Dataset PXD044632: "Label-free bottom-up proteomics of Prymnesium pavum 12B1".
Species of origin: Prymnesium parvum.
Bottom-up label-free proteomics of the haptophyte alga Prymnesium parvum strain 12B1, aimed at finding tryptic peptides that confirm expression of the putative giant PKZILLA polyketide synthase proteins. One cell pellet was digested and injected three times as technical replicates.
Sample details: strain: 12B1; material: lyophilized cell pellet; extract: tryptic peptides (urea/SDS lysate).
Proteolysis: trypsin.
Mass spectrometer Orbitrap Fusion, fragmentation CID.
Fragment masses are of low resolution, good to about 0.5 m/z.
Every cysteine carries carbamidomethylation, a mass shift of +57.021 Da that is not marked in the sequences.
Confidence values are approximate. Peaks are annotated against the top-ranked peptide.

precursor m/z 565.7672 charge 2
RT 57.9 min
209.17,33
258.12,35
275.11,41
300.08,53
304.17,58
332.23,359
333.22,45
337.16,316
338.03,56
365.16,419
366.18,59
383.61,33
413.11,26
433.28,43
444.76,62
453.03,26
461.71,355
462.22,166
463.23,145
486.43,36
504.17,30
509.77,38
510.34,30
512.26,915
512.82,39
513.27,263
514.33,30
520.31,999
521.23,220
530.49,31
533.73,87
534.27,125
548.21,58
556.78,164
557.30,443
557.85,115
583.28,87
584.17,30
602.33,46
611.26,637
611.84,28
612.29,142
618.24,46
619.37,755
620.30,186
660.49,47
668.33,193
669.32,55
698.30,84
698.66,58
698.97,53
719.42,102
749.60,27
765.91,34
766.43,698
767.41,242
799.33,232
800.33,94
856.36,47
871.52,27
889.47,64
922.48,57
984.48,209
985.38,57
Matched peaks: 209.17 [b2], 258.12 [y2-NH3], 275.11 [y2], 332.23 [y3], 365.16 [b4], 366.18 [b4 isotope], 433.28 [y8++], 461.71 [y9++], 463.23 [y4], 510.34 [y10++], 512.26 [b5], 520.31 [y5], 521.23 [y5 isotope], 556.78 [precursor-H2O++], 583.28 [a6], 602.33 [y6-NH3], 611.26 [b6], 619.37 [y6], 620.30 [y6 isotope], 668.33 [b7], 669.32 [b7 isotope], 766.43 [y7], 767.41 [y7 isotope], 799.33 [b8], 800.33 [b8 isotope], 856.36 [b9], 922.48 [y9], 984.48 [b10], 985.38 [b10 isotope]
Likeliest peptide: [-17.0265]-QPGVM[+15.9949]VGMGQK
Certainty: 99%
Modified residues: cyclisation to pyroglutamate on the N-terminus and oxidation on M5 | Elemental formula: C47H79N13O15S2 | Theoretical neutral mass: 1129.5260 Da | Precursor mass error: -5.4 ppm | Bonds covered: 10 of 10 | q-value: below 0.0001 | Measured neutral mass: 1129.520 Da | Order not shown by the fragments: none